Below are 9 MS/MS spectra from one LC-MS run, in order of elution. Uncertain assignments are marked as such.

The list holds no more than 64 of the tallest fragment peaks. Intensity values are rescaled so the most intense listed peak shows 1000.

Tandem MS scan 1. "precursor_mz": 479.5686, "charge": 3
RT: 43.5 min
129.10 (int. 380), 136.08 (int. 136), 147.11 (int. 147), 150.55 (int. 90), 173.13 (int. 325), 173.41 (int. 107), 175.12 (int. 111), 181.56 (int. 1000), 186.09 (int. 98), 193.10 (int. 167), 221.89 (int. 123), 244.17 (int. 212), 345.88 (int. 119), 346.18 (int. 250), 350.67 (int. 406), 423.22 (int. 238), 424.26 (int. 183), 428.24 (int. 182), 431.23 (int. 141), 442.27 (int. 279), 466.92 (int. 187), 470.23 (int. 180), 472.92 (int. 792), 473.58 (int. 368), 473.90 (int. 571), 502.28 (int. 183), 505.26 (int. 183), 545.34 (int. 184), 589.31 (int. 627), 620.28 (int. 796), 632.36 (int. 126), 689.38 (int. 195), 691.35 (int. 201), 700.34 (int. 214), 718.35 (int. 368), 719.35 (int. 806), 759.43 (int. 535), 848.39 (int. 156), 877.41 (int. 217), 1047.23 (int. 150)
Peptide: [+57.0215]-YREGGVESAFHK
Match confidence: low, 45%
Other candidates: YRE[+57.0215]GGVESAFHK, very low, 20%; another sequence or form, very low, 35%
These differ only in where the modification sits.
Peak identities under the best match:
129.10 (int. 380) = y1-H2O, 136.08 (int. 136) = Imm-Y, 147.11 (int. 147) = y1, 150.55 (int. 90) = unassigned, 173.13 (int. 325) = unassigned, 173.41 (int. 107) = unassigned, 175.12 (int. 111) = unassigned, 181.56 (int. 1000) = unassigned, 186.09 (int. 98) = unassigned, 193.10 (int. 167) = a1, 221.89 (int. 123) = unassigned, 244.17 (int. 212) = unassigned, 345.88 (int. 119) = unassigned, 346.18 (int. 250) = unassigned, 350.67 (int. 406) = y6-H2O++, 423.22 (int. 238) = unassigned, 424.26 (int. 183) = unassigned, 428.24 (int. 182) = unassigned, 431.23 (int. 141) = y3, 442.27 (int. 279) = unassigned, 466.92 (int. 187) = unassigned, 470.23 (int. 180) = unassigned, 472.92 (int. 792) = unassigned, 473.58 (int. 368) = unassigned, 473.90 (int. 571) = unassigned, 502.28 (int. 183) = y4, 505.26 (int. 183) = unassigned, 545.34 (int. 184) = unassigned, 589.31 (int. 627) = y5, 620.28 (int. 796) = b5, 632.36 (int. 126) = unassigned, 689.38 (int. 195) = unassigned, 691.35 (int. 201) = a6, 700.34 (int. 214) = y6-H2O, 718.35 (int. 368) = y6, 719.35 (int. 806) = b6, 759.43 (int. 535) = unassigned, 848.39 (int. 156) = b7, 877.41 (int. 217) = unassigned, 1047.23 (int. 150) = unassigned

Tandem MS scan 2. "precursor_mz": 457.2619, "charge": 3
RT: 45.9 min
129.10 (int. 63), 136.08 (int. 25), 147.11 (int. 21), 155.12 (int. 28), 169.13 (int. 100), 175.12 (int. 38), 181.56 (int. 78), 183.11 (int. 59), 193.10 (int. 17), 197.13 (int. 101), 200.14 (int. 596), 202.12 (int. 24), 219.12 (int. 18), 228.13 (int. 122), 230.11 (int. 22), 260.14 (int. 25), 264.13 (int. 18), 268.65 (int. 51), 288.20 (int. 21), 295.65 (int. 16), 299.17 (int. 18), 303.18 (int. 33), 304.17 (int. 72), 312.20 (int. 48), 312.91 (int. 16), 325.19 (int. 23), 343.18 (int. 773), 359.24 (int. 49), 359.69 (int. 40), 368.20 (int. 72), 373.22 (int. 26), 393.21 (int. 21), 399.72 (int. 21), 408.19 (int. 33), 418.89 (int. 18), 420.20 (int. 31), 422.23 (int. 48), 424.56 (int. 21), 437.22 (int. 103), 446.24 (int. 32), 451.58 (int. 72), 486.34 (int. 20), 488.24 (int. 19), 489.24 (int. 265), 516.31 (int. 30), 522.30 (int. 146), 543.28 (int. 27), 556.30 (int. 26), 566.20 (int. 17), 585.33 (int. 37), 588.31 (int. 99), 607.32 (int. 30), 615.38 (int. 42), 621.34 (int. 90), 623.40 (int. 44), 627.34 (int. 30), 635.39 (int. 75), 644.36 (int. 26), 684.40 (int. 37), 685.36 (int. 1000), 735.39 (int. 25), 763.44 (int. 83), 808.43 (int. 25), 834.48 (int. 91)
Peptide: KGGGHVAQIYAIR
Match confidence: high, 99%
Other candidates: nothing close
Peak identities:
129.10 (int. 63) = unassigned, 136.08 (int. 25) = Imm-Y, 147.11 (int. 21) = unassigned, 155.12 (int. 28) = unassigned, 169.13 (int. 100) = unassigned, 175.12 (int. 38) = y1, 181.56 (int. 78) = unassigned, 183.11 (int. 59) = unassigned, 193.10 (int. 17) = unassigned, 197.13 (int. 101) = unassigned, 200.14 (int. 596) = unassigned, 202.12 (int. 24) = unassigned, 219.12 (int. 18) = b5++, 228.13 (int. 122) = unassigned, 230.11 (int. 22) = unassigned, 260.14 (int. 25) = b6-NH3++, 264.13 (int. 18) = unassigned, 268.65 (int. 51) = b6++, 288.20 (int. 21) = y2, 295.65 (int. 16) = b7-NH3++, 299.17 (int. 18) = int(VAQ), 303.18 (int. 33) = unassigned, 304.17 (int. 72) = b7++, 312.20 (int. 48) = unassigned, 312.91 (int. 16) = unassigned, 325.19 (int. 23) = unassigned, 343.18 (int. 773) = unassigned, 359.24 (int. 49) = y3, 359.69 (int. 40) = b8-NH3++, 368.20 (int. 72) = b8++, 373.22 (int. 26) = unassigned, 393.21 (int. 21) = unassigned, 399.72 (int. 21) = unassigned, 408.19 (int. 33) = unassigned, 418.89 (int. 18) = unassigned, 420.20 (int. 31) = b5-NH3, 422.23 (int. 48) = unassigned, 424.56 (int. 21) = unassigned, 437.22 (int. 103) = b5, 446.24 (int. 32) = unassigned, 451.58 (int. 72) = p-NH3+++, 486.34 (int. 20) = unassigned, 488.24 (int. 19) = unassigned, 489.24 (int. 265) = unassigned, 516.31 (int. 30) = unassigned, 522.30 (int. 146) = y4, 543.28 (int. 27) = unassigned, 556.30 (int. 26) = unassigned, 566.20 (int. 17) = unassigned, 585.33 (int. 37) = unassigned, 588.31 (int. 99) = unassigned, 607.32 (int. 30) = unassigned, 615.38 (int. 42) = unassigned, 621.34 (int. 90) = y12++, 623.40 (int. 44) = unassigned, 627.34 (int. 30) = unassigned, 635.39 (int. 75) = y5, 644.36 (int. 26) = unassigned, 684.40 (int. 37) = unassigned, 685.36 (int. 1000) = unassigned, 735.39 (int. 25) = b8, 763.44 (int. 83) = y6, 808.43 (int. 25) = unassigned, 834.48 (int. 91) = y7

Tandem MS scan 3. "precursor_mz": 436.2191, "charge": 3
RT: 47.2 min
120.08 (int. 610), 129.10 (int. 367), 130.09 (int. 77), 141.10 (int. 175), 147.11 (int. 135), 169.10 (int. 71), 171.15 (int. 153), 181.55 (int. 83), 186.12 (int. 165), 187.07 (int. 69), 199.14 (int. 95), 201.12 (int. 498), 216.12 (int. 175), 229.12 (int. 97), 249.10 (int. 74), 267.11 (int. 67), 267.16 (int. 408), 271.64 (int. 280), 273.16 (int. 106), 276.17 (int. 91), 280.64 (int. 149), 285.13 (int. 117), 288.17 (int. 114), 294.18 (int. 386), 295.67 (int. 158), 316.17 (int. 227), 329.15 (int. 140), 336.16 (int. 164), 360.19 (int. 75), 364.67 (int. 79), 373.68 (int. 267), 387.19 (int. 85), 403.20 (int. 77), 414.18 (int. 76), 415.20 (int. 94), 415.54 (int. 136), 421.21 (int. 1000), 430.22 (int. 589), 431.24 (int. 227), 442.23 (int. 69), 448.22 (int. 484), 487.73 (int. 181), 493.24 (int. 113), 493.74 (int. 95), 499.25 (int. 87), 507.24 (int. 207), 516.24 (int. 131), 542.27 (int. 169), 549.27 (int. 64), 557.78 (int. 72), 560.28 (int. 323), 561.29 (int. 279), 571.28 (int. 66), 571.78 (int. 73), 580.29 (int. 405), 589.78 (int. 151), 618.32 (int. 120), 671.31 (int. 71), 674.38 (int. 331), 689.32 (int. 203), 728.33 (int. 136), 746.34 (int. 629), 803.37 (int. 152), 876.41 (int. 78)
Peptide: FK[+57.0215]DLGEEHFK
Match confidence: low, 50%
Other candidates: [+57.0215]-FKDLGEEHFK, very low, 20%; FKD[+57.0215]LGEEHFK, very low, 5%; another sequence or form, very low, 25%
These differ only in where the modification sits.
Peak identities under the best match:
120.08 (int. 610) = Imm-F, 129.10 (int. 367) = y1-H2O, 130.09 (int. 77) = y1-NH3, 141.10 (int. 175) = unassigned, 147.11 (int. 135) = y1, 169.10 (int. 71) = unassigned, 171.15 (int. 153) = unassigned, 181.55 (int. 83) = unassigned, 186.12 (int. 165) = unassigned, 187.07 (int. 69) = int(GE), 199.14 (int. 95) = unassigned, 201.12 (int. 498) = int(DL-CO), 216.12 (int. 175) = y3++, 229.12 (int. 97) = int(DL), 249.10 (int. 74) = int(EH-H2O), 267.11 (int. 67) = int(EH), 267.16 (int. 408) = unassigned, 271.64 (int. 280) = y4-H2O++, 273.16 (int. 106) = unassigned, 276.17 (int. 91) = y2-H2O, 280.64 (int. 149) = y4++, 285.13 (int. 117) = int(HF), 288.17 (int. 114) = unassigned, 294.18 (int. 386) = y2, 295.67 (int. 158) = unassigned, 316.17 (int. 227) = b2-NH3, 329.15 (int. 140) = unassigned, 336.16 (int. 164) = y5-H2O++, 360.19 (int. 75) = unassigned, 364.67 (int. 79) = y6-H2O++, 373.68 (int. 267) = y6++, 387.19 (int. 85) = y9+++, 403.20 (int. 77) = unassigned, 414.18 (int. 76) = int(EHF), 415.20 (int. 94) = unassigned, 415.54 (int. 136) = unassigned, 421.21 (int. 1000) = y7-H2O++, 430.22 (int. 589) = y7++, 431.24 (int. 227) = y3, 442.23 (int. 69) = unassigned, 448.22 (int. 484) = b3, 487.73 (int. 181) = y8++, 493.24 (int. 113) = unassigned, 493.74 (int. 95) = unassigned, 499.25 (int. 87) = unassigned, 507.24 (int. 207) = b8++, 516.24 (int. 131) = unassigned, 542.27 (int. 169) = y4-H2O, 549.27 (int. 64) = unassigned, 557.78 (int. 72) = unassigned, 560.28 (int. 323) = y4, 561.29 (int. 279) = unassigned, 571.28 (int. 66) = y9-H2O++, 571.78 (int. 73) = y9-NH3++, 580.29 (int. 405) = y9++, 589.78 (int. 151) = unassigned, 618.32 (int. 120) = b5, 671.31 (int. 71) = y5-H2O, 674.38 (int. 331) = unassigned, 689.32 (int. 203) = y5, 728.33 (int. 136) = y6-H2O, 746.34 (int. 629) = y6, 803.37 (int. 152) = unassigned, 876.41 (int. 78) = b7

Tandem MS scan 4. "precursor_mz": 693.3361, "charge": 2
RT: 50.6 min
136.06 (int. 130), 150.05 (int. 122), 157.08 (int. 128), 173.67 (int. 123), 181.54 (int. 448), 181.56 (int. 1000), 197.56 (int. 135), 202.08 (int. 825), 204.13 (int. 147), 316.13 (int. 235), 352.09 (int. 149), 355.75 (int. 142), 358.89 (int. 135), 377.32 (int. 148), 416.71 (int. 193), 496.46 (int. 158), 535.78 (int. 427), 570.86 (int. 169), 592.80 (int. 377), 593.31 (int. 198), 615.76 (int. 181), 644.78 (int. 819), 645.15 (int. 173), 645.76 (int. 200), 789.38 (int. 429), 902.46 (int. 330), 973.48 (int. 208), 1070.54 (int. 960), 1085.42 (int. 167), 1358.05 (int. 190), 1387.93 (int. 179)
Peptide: NSNPALNDNLEK[+57.0215]
Match confidence: very low, 25%
Other candidates: NSNPALNDNLE[+57.0215]K, very low, 10%; NSNPALND[+57.0215]NLEK, very low, 5%; another sequence or form, low, 60%
These differ only in where the modification sits.
Peak identities under the best match:
136.06 (int. 130) = unassigned, 150.05 (int. 122) = unassigned, 157.08 (int. 128) = unassigned, 173.67 (int. 123) = unassigned, 181.54 (int. 448) = unassigned, 181.56 (int. 1000) = unassigned, 197.56 (int. 135) = unassigned, 202.08 (int. 825) = b2, 204.13 (int. 147) = y1, 316.13 (int. 235) = b3, 352.09 (int. 149) = unassigned, 355.75 (int. 142) = unassigned, 358.89 (int. 135) = unassigned, 377.32 (int. 148) = unassigned, 416.71 (int. 193) = unassigned, 496.46 (int. 158) = unassigned, 535.78 (int. 427) = y9++, 570.86 (int. 169) = unassigned, 592.80 (int. 377) = y10++, 593.31 (int. 198) = unassigned, 615.76 (int. 181) = unassigned, 644.78 (int. 819) = unassigned, 645.15 (int. 173) = unassigned, 645.76 (int. 200) = unassigned, 789.38 (int. 429) = y6, 902.46 (int. 330) = y7, 973.48 (int. 208) = y8, 1070.54 (int. 960) = y9, 1085.42 (int. 167) = unassigned, 1358.05 (int. 190) = unassigned, 1387.93 (int. 179) = unassigned

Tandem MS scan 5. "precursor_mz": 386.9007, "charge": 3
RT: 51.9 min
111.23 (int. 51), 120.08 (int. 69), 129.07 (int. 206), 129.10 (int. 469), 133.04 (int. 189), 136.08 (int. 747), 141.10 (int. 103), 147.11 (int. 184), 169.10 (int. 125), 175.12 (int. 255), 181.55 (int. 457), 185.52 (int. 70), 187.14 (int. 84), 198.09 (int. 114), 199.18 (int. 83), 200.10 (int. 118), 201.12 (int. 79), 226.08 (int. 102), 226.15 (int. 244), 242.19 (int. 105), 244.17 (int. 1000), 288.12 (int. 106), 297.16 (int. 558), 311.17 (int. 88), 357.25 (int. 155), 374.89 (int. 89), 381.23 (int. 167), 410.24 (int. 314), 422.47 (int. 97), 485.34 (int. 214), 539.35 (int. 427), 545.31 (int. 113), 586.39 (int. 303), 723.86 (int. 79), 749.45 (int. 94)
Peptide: PAQLYTLKPK
Match confidence: high, 98%
Other candidates: nothing close
Peak identities:
111.23 (int. 51) = unassigned, 120.08 (int. 69) = unassigned, 129.07 (int. 206) = unassigned, 129.10 (int. 469) = y1-H2O, 133.04 (int. 189) = unassigned, 136.08 (int. 747) = Imm-Y, 141.10 (int. 103) = a2, 147.11 (int. 184) = y1, 169.10 (int. 125) = b2, 175.12 (int. 255) = unassigned, 181.55 (int. 457) = unassigned, 185.52 (int. 70) = unassigned, 187.14 (int. 84) = unassigned, 198.09 (int. 114) = unassigned, 199.18 (int. 83) = unassigned, 200.10 (int. 118) = int(AQ), 201.12 (int. 79) = unassigned, 226.08 (int. 102) = unassigned, 226.15 (int. 244) = y2-H2O, 242.19 (int. 105) = int(LK), 244.17 (int. 1000) = y2, 288.12 (int. 106) = unassigned, 297.16 (int. 558) = b3, 311.17 (int. 88) = unassigned, 357.25 (int. 155) = unassigned, 374.89 (int. 89) = unassigned, 381.23 (int. 167) = p-NH3+++, 410.24 (int. 314) = b4, 422.47 (int. 97) = unassigned, 485.34 (int. 214) = y4, 539.35 (int. 427) = unassigned, 545.31 (int. 113) = unassigned, 586.39 (int. 303) = y5, 723.86 (int. 79) = unassigned, 749.45 (int. 94) = y6

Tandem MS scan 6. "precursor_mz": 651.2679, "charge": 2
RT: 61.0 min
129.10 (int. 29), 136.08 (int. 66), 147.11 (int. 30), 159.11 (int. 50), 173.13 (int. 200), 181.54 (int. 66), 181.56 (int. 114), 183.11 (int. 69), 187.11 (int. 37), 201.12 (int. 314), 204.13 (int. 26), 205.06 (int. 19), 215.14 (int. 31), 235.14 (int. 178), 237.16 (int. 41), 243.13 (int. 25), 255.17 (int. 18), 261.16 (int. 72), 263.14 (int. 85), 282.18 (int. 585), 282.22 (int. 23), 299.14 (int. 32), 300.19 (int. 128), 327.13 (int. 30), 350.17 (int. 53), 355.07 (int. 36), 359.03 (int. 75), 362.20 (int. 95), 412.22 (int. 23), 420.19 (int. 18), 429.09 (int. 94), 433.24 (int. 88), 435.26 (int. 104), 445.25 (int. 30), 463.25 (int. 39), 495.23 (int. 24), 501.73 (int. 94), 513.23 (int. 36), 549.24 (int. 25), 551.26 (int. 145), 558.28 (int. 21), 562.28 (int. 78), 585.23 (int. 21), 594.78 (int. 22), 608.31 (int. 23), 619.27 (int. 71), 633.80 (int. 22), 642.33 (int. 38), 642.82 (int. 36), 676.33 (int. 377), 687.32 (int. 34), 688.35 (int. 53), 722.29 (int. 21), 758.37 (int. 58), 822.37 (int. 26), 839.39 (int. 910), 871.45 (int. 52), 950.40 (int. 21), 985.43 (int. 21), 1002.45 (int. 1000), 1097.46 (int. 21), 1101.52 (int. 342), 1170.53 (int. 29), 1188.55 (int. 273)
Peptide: GM[+15.9949]FDLHYC[+57.0215]DK
Match confidence: low, 50%
Other candidates: another sequence or form, low, 50%
Peak identities:
129.10 (int. 29) = y1-H2O, 136.08 (int. 66) = Imm-Y, 147.11 (int. 30) = y1, 159.11 (int. 50) = unassigned, 173.13 (int. 200) = unassigned, 181.54 (int. 66) = unassigned, 181.56 (int. 114) = unassigned, 183.11 (int. 69) = unassigned, 187.11 (int. 37) = unassigned, 201.12 (int. 314) = unassigned, 204.13 (int. 26) = unassigned, 205.06 (int. 19) = b2, 215.14 (int. 31) = unassigned, 235.14 (int. 178) = unassigned, 237.16 (int. 41) = unassigned, 243.13 (int. 25) = unassigned, 255.17 (int. 18) = unassigned, 261.16 (int. 72) = unassigned, 263.14 (int. 85) = unassigned, 282.18 (int. 585) = unassigned, 282.22 (int. 23) = unassigned, 299.14 (int. 32) = unassigned, 300.19 (int. 128) = unassigned, 327.13 (int. 30) = unassigned, 350.17 (int. 53) = unassigned, 355.07 (int. 36) = unassigned, 359.03 (int. 75) = unassigned, 362.20 (int. 95) = unassigned, 412.22 (int. 23) = unassigned, 420.19 (int. 18) = unassigned, 429.09 (int. 94) = unassigned, 433.24 (int. 88) = unassigned, 435.26 (int. 104) = unassigned, 445.25 (int. 30) = unassigned, 463.25 (int. 39) = unassigned, 495.23 (int. 24) = unassigned, 501.73 (int. 94) = unassigned, 513.23 (int. 36) = unassigned, 549.24 (int. 25) = y8++, 551.26 (int. 145) = unassigned, 558.28 (int. 21) = unassigned, 562.28 (int. 78) = unassigned, 585.23 (int. 21) = y4, 594.78 (int. 22) = unassigned, 608.31 (int. 23) = unassigned, 619.27 (int. 71) = p-CH4SO++, 633.80 (int. 22) = unassigned, 642.33 (int. 38) = unassigned, 642.82 (int. 36) = unassigned, 676.33 (int. 377) = unassigned, 687.32 (int. 34) = unassigned, 688.35 (int. 53) = unassigned, 722.29 (int. 21) = y5, 758.37 (int. 58) = unassigned, 822.37 (int. 26) = unassigned, 839.39 (int. 910) = unassigned, 871.45 (int. 52) = unassigned, 950.40 (int. 21) = y7, 985.43 (int. 21) = unassigned, 1002.45 (int. 1000) = unassigned, 1097.46 (int. 21) = y8, 1101.52 (int. 342) = unassigned, 1170.53 (int. 29) = unassigned, 1188.55 (int. 273) = unassigned

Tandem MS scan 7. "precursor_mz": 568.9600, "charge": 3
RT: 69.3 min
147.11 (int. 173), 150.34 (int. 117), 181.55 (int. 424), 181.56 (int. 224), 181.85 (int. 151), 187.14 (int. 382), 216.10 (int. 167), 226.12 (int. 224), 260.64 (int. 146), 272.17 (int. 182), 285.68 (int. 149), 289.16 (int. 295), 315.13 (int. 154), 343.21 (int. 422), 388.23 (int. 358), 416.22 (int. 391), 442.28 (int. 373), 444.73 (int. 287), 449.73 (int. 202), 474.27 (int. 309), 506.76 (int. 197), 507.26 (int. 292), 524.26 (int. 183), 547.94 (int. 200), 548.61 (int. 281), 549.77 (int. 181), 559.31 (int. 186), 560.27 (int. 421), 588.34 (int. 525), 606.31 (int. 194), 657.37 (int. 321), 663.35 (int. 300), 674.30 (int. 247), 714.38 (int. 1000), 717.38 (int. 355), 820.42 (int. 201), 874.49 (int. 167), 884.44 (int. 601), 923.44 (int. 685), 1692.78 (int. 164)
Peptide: APTSTDTPIYSQVAPR via the M+1 peak
Match confidence: fairly high, 90%
Other candidates: nothing close
Peak identities:
147.11 (int. 173) = unassigned, 150.34 (int. 117) = unassigned, 181.55 (int. 424) = unassigned, 181.56 (int. 224) = unassigned, 181.85 (int. 151) = unassigned, 187.14 (int. 382) = unassigned, 216.10 (int. 167) = unassigned, 226.12 (int. 224) = unassigned, 260.64 (int. 146) = unassigned, 272.17 (int. 182) = y2, 285.68 (int. 149) = unassigned, 289.16 (int. 295) = unassigned, 315.13 (int. 154) = unassigned, 343.21 (int. 422) = y3, 388.23 (int. 358) = unassigned, 416.22 (int. 391) = unassigned, 442.28 (int. 373) = y4, 444.73 (int. 287) = unassigned, 449.73 (int. 202) = unassigned, 474.27 (int. 309) = unassigned, 506.76 (int. 197) = unassigned, 507.26 (int. 292) = unassigned, 524.26 (int. 183) = unassigned, 547.94 (int. 200) = unassigned, 548.61 (int. 281) = unassigned, 549.77 (int. 181) = unassigned, 559.31 (int. 186) = unassigned, 560.27 (int. 421) = unassigned, 588.34 (int. 525) = unassigned, 606.31 (int. 194) = unassigned, 657.37 (int. 321) = y6, 663.35 (int. 300) = unassigned, 674.30 (int. 247) = b7, 714.38 (int. 1000) = unassigned, 717.38 (int. 355) = unassigned, 820.42 (int. 201) = y7, 874.49 (int. 167) = unassigned, 884.44 (int. 601) = b9, 923.44 (int. 685) = unassigned, 1692.78 (int. 164) = unassigned

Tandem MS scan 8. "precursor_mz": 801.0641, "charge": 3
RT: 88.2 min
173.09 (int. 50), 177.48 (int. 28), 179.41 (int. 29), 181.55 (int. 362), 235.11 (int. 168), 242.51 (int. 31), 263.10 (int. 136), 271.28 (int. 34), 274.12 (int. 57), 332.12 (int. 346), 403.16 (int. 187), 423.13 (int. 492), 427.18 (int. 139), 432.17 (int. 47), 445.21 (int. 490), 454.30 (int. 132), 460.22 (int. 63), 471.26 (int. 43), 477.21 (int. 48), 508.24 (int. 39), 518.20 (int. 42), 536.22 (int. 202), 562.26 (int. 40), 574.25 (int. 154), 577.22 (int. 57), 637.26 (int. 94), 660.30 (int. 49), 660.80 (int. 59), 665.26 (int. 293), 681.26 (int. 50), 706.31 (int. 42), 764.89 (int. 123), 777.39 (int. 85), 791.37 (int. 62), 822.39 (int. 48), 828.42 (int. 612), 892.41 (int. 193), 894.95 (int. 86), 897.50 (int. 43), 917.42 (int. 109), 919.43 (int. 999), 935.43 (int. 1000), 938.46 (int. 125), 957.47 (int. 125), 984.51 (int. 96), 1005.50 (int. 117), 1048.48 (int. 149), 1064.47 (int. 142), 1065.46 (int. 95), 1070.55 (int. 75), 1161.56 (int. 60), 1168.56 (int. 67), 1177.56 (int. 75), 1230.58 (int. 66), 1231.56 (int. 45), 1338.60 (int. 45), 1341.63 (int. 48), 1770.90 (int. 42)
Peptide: GGPGSAVSPYPSFNVSSDVAALH[+57.0215]K
Match confidence: very low, 25%
Other candidates: GGPGSAVSPYPSFNVSSD[+57.0215]VAALHK, very low, 10%; another sequence or form, medium, 65%
These differ only in where the modification sits.
Peak identities under the best match:
173.09 (int. 50) = unassigned, 177.48 (int. 28) = unassigned, 179.41 (int. 29) = unassigned, 181.55 (int. 362) = unassigned, 235.11 (int. 168) = unassigned, 242.51 (int. 31) = unassigned, 263.10 (int. 136) = unassigned, 271.28 (int. 34) = unassigned, 274.12 (int. 57) = unassigned, 332.12 (int. 346) = unassigned, 403.16 (int. 187) = unassigned, 423.13 (int. 492) = unassigned, 427.18 (int. 139) = unassigned, 432.17 (int. 47) = unassigned, 445.21 (int. 490) = unassigned, 454.30 (int. 132) = unassigned, 460.22 (int. 63) = unassigned, 471.26 (int. 43) = unassigned, 477.21 (int. 48) = unassigned, 508.24 (int. 39) = unassigned, 518.20 (int. 42) = unassigned, 536.22 (int. 202) = unassigned, 562.26 (int. 40) = unassigned, 574.25 (int. 154) = unassigned, 577.22 (int. 57) = unassigned, 637.26 (int. 94) = unassigned, 660.30 (int. 49) = unassigned, 660.80 (int. 59) = unassigned, 665.26 (int. 293) = unassigned, 681.26 (int. 50) = unassigned, 706.31 (int. 42) = unassigned, 764.89 (int. 123) = y14++, 777.39 (int. 85) = unassigned, 791.37 (int. 62) = unassigned, 822.39 (int. 48) = unassigned, 828.42 (int. 612) = unassigned, 892.41 (int. 193) = unassigned, 894.95 (int. 86) = y16++, 897.50 (int. 43) = unassigned, 917.42 (int. 109) = unassigned, 919.43 (int. 999) = unassigned, 935.43 (int. 1000) = unassigned, 938.46 (int. 125) = y17++, 957.47 (int. 125) = unassigned, 984.51 (int. 96) = y9, 1005.50 (int. 117) = unassigned, 1048.48 (int. 149) = unassigned, 1064.47 (int. 142) = unassigned, 1065.46 (int. 95) = unassigned, 1070.55 (int. 75) = unassigned, 1161.56 (int. 60) = unassigned, 1168.56 (int. 67) = unassigned, 1177.56 (int. 75) = unassigned, 1230.58 (int. 66) = unassigned, 1231.56 (int. 45) = unassigned, 1338.60 (int. 45) = unassigned, 1341.63 (int. 48) = unassigned, 1770.90 (int. 42) = unassigned

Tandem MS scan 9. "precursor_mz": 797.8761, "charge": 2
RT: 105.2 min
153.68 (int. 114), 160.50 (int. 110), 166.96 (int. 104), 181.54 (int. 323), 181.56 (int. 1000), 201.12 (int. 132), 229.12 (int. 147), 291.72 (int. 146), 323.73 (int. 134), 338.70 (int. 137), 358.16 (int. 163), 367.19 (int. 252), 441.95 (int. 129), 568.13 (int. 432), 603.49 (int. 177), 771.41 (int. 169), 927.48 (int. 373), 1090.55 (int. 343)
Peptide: DLEM[+15.9949]YGVNYFSIK
Match confidence: fairly high, 90%
Other candidates: nothing close
Peak identities:
153.68 (int. 114) = unassigned, 160.50 (int. 110) = unassigned, 166.96 (int. 104) = unassigned, 181.54 (int. 323) = unassigned, 181.56 (int. 1000) = unassigned, 201.12 (int. 132) = a2, 229.12 (int. 147) = b2, 291.72 (int. 146) = unassigned, 323.73 (int. 134) = unassigned, 338.70 (int. 137) = unassigned, 358.16 (int. 163) = b3, 367.19 (int. 252) = unassigned, 441.95 (int. 129) = unassigned, 568.13 (int. 432) = unassigned, 603.49 (int. 177) = unassigned, 771.41 (int. 169) = y6, 927.48 (int. 373) = unassigned, 1090.55 (int. 343) = y9

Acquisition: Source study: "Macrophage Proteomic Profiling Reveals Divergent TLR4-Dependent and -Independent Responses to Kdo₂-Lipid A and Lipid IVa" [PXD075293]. Organism: Mus musculus. The digesting enzyme was trypsin. Peptides were fragmented with HCD and the spectra were recorded on LTQ Orbitrap Elite.